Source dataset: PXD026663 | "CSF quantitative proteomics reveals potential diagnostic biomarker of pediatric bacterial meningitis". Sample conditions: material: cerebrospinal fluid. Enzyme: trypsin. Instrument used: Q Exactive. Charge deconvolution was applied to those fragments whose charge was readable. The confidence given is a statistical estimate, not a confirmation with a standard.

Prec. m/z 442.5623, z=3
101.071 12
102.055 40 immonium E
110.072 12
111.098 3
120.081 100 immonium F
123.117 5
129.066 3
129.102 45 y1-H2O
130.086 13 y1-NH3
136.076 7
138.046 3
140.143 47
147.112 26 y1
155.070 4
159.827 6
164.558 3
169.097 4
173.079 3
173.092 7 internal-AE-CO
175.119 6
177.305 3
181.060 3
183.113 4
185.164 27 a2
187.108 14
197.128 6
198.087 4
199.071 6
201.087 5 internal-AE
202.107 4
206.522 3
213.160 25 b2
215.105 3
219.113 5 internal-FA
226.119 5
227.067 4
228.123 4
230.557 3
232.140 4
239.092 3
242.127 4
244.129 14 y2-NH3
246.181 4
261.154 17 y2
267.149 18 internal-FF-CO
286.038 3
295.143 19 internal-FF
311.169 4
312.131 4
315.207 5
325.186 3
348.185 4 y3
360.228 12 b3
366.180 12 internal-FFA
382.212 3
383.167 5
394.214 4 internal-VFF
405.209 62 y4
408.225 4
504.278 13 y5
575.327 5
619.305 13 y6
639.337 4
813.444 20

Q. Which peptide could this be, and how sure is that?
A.
#1 LVFFAEDVGSNK (confidence 99%)

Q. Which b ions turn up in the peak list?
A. b2 and b3.

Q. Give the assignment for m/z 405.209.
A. The peak at m/z 405.209 comes from y4, that is, the last 4 residues (GSNK), charge 1+.

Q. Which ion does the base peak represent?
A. That peak, m/z 120.081, is immonium F: the immonium ion of phenylalanine.